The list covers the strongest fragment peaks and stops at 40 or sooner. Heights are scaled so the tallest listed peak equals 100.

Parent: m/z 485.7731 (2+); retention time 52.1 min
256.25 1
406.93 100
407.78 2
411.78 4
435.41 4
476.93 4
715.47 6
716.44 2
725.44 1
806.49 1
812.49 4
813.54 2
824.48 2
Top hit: TGPPC[+71.0371]IALK
Confidence: 70%
Peak identities: 256.25 b(3)+ | 406.93 y(7)++ | 435.41 y(8)++ | 476.93 parent-H2O++ | 715.47 y(6)+ | 716.44 y(6)+ isotope | 806.49 b(8)-H2O+ | 812.49 y(7)+ | 813.54 y(7)+ isotope | 824.48 b(8)+

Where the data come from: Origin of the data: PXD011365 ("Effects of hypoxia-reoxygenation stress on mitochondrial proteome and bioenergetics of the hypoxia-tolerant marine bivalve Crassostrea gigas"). Sampled organism(s): Magallana gigas. The sample: material: gill mitochondria; extract: phosphoprotein-enriched mitochondrial proteins. Protease used: trypsin. Peptides were fragmented with CID. Low-resolution MS/MS; allow 0.5 m/z on fragment masses.